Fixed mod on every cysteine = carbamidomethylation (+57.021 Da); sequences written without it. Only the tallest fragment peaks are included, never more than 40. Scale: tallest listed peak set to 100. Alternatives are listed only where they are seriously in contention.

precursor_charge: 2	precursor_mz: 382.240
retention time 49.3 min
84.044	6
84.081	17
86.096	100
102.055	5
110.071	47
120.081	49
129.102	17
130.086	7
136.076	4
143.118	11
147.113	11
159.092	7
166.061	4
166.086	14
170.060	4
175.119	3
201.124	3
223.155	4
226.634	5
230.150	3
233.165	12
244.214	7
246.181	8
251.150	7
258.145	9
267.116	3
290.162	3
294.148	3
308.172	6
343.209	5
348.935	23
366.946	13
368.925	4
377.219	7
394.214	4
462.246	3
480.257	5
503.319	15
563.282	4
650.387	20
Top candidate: IFSGIVK
Confidence: near certain
Alternative assignments: none in contention
Matched intensity: 55%
Bonds covered: 4 of 6
Source protein: RBR-type E3 ubiquitin transferase (EHI_120320, C4M8I4)
Residues: 90-96
Taxon: Entamoeba histolytica
Residues whose order the peaks leave open: S3-I5
Peak assignments:
84.081,imm K-17
86.096,imm L/I
120.081,imm F
129.102,y1-18
130.086,y1-17
147.113,y1
233.165,a2
246.181,y2
258.145,internal SGI
503.319,y5
650.387,y6

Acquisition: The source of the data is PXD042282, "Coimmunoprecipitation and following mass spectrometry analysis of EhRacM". The sample was obtained from Entamoeba histolytica HM-1:IMSS. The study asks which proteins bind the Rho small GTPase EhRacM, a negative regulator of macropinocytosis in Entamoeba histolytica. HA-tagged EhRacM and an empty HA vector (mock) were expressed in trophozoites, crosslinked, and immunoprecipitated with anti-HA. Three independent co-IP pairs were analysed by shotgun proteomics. DSP crosslinking, anti-HA agarose immunoprecipitation, HA-peptide elution; SP3 cleanup, reduction/alkylation, on-bead trypsin digestion; nanoLC C18 reverse-phase, Orbitrap Fusion Lumos DDA with HCD; Mascot/Scaffold search. Sample details: strain: HM-1:IMSS; material: trophozoites; genotype: HA-EhRacM overexpression; treatment: DSP crosslinking; medium: BIS medium; extract: anti-HA co-immunoprecipitation eluate. Cleaved with trypsin. Spectra from Orbitrap Fusion Lumos.